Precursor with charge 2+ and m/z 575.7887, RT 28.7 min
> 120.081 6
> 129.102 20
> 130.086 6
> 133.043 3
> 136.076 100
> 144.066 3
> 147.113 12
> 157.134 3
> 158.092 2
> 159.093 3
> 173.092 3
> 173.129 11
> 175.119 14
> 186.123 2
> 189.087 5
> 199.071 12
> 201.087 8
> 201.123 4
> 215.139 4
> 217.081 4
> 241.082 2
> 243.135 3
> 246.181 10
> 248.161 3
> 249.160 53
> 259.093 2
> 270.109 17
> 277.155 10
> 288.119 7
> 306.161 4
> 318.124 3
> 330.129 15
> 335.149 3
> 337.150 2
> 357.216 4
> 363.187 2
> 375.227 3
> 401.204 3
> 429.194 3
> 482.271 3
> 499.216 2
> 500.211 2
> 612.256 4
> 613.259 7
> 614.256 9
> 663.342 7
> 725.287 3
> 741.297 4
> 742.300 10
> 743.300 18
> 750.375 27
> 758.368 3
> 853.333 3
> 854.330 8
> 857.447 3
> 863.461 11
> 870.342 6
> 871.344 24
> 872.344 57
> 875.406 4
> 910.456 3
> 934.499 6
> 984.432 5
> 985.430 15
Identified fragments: 175.12 = y1+ +R; 663.34 = y6+; 750.38 = y7+ +S; 863.46 = y8+ +L; 934.50 = y9+ +A; 217.08 = b2+ +DT; 288.12 = b3+ +A; 401.20 = b4+ +L; 158.09 = y1-NH3+; 199.07 = b2-H2O+; 270.11 = b3-H2O+; 189.09 = a2+
Proposed sequence: DTALSSNSISR
Certainty: 99%
Alternatives: none in contention
Modifications: none
Mass error: +0.2 ppm
Intensity explained: 19%
Backbone bonds with an ion: 5 of 10
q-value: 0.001
From protein: Thyroxine-binding globulin (LOC127375470, A0A8P4KNY5)
Organism: Dicentrarchus labrax
Peptide ends: one end was not made by the enzyme
Residues whose order the peaks leave open: D1-T2, S6-S10

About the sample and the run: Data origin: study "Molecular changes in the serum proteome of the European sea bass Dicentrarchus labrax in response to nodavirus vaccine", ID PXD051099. Organism of origin: Dicentrarchus labrax. Enzyme used for proteolysis: trypsin. Instrument: Orbitrap Exploris 480.